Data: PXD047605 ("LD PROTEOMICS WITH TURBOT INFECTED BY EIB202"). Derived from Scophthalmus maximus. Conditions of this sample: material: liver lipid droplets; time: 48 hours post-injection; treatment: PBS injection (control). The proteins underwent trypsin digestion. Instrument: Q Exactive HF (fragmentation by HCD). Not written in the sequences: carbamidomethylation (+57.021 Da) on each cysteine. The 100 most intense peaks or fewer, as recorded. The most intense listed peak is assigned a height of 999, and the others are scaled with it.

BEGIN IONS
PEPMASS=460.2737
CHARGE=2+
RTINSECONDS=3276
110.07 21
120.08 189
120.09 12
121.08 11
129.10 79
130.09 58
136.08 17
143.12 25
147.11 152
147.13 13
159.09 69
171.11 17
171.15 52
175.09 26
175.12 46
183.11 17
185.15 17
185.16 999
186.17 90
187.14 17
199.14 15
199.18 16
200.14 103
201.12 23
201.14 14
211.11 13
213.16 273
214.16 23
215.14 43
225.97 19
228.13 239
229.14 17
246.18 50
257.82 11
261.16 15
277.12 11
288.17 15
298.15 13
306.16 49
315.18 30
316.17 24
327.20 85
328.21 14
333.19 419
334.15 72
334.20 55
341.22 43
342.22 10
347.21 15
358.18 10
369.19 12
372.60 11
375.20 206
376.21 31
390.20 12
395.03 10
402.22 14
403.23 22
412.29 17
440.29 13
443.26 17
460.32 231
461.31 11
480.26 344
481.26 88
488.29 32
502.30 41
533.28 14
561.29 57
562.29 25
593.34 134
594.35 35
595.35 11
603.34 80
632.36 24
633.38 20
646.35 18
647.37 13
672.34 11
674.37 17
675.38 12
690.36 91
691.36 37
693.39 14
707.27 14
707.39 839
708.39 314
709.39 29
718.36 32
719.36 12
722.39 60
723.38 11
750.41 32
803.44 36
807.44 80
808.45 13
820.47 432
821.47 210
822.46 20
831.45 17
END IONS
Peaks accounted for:
mz,ion
147.11,y1 +K
333.19,y2 +W
480.26,y3 +F
593.34,y4 +I
707.39,y5 +N
820.47,y6 +L
213.16,b2 +VL
327.20,b3 +N
440.29,b4 +I
129.10,y1-H2O
130.09,y1-NH3
315.18,y2-H2O
316.17,y2-NH3
690.36,y5-NH3
803.44,y6-NH3
402.22,y6-NH3²⁺
185.16,a2
200.14,internal LN-CO
228.13,internal LN
261.16,internal IF
341.22,internal LNI
375.20,internal NIF
488.29,internal LNIF
561.29,internal NIFW
120.08,imm F
159.09,imm W
121.08,imm F iso1
186.17,a2 iso1
201.14,internal LN-CO iso1
214.16,b2 iso1
229.14,internal LN iso1
328.21,b3 iso1
342.22,internal LNI iso1
376.21,internal NIF iso1
481.26,y3 iso1
562.29,internal NIFW iso1
594.35,y4 iso1
595.35,y4 iso2
691.36,y5-NH3 iso1
708.39,y5 iso1
709.39,y5 iso2
821.47,y6 iso1
Likeliest peptide: VLNIFWK
Confidence: 0.99
Formula: C47H70N10O9 | Mass error: +0.1 ppm | Bond coverage: 6 of 6 | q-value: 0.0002 | Protein match: Citrate transport protein (LOC118284628, A0A8D3BYG8) | Precursor neutral mass: 918.533 Da